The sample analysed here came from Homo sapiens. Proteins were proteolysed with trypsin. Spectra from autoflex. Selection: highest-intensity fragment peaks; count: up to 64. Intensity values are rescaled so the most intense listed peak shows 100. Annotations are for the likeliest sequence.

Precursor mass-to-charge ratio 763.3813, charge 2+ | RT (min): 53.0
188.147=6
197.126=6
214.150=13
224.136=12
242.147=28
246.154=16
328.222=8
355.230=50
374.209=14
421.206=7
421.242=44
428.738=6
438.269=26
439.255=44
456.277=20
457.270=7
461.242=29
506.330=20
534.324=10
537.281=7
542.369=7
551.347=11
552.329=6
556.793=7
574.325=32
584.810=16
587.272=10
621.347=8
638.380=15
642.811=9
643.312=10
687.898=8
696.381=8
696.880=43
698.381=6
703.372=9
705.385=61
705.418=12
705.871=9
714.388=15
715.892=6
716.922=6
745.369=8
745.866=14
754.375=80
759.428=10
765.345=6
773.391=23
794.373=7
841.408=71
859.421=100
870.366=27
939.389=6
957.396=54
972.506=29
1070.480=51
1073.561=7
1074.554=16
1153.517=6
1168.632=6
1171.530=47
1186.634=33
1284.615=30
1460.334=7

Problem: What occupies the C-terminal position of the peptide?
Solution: Arginine, symbol R.

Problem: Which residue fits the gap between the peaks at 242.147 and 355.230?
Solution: The residue matching the gap of 113.083 is leucine or isoleucine (L/I), residue mass 113.084.

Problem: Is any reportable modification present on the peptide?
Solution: Yes, modified as follows: phosphorylation on S7.

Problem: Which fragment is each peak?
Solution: 246.154: y(2) +AR | 374.209: y(3) +Q | 461.242: y(4) +S | 574.325: y(5) +L | 703.372: y(6) +E | 870.366: y(7) +S[Phospho] | 957.396: y(8) +S | 1070.480: y(9) +L | 1171.530: y(10) +T | 1284.615: y(11) +L | 642.811: y(11)^2 | 242.147: b(2) +QL | 355.230: b(3) +L | 456.277: b(4) +T | 859.421: y(8)-98 | 939.389: y(8)-18 | 972.506: y(9)-98 | 1073.561: y(10)-98 | 1153.517: y(10)-18 | 537.281: y(10)-98^2 | 1186.634: y(11)-98 | 224.136: b(2)-18 | 438.269: b(4)-18 | 439.255: b(4)-17 | 551.347: b(5)-18 | 552.329: b(5)-17 | 638.380: b(6)-18 | 214.150: a(2) | 714.388: prec-98^2 | 754.375: prec-18^2 | 328.222: int. LLT | 643.312: y(11)^2 M+1

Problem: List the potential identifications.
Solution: QLLTLSS[Phospho]ELSQAR [secure]

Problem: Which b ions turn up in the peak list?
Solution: b2, b3 and b4.